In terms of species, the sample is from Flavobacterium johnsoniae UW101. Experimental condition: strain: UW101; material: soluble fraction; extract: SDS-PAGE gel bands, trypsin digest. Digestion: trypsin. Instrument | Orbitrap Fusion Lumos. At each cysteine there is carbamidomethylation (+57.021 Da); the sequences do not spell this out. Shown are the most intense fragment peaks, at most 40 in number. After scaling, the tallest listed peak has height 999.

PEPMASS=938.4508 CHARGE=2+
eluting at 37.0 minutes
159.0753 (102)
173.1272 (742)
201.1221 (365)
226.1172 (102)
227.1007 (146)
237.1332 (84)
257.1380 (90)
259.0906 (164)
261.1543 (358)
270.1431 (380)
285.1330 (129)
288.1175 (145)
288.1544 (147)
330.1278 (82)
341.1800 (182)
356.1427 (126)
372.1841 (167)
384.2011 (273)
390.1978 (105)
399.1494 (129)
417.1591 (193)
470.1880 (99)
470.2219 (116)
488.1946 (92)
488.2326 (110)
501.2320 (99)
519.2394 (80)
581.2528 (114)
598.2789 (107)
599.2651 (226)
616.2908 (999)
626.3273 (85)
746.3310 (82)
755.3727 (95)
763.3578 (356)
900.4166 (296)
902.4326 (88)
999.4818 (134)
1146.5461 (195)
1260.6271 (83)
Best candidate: SLSAEEIFVHFPEENK (99%)
Modified residues: none
Elemental formula: C85H126N20O28
Precursor mass error: -9.6 ppm
Intensity explained: 91%
Bonds covered: 11 of 15
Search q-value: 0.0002
Protein: AAA ATPase (Fjoh_0999, A5FL82)
Residues: 324-339
Protein's organism: Flavobacterium johnsoniae
Order taken from the database: S1-L2, A4-E5, E6-I7, N15-K16
Annotated peaks: 261.1543 y2 | 390.1978 y3 | 519.2394 y4 | 616.2908 y5 | 763.3578 y6 | 900.4166 y7 | 999.4818 y8 | 1146.5461 y9 | 201.1221 b2 | 288.1544 b3 | 488.2326 b5 | 1260.6271 b11 | 372.1841 y3-H2O | 501.2320 y4-H2O | 598.2789 y5-H2O | 746.3310 y6-NH3 | 270.1431 b3-H2O | 341.1800 b4-H2O | 470.2219 b5-H2O | 599.2651 b6-H2O | 173.1272 a2 | 159.0753 int SA | 227.1007 int PE | 237.1332 int VH | 257.1380 int HF-CO | 259.0906 int EE | 285.1330 int HF | 288.1175 int SAE | 330.1278 int AEE | 356.1427 int PEE | 384.2011 int FVH | 417.1591 int SAEE | 470.1880 int PEEN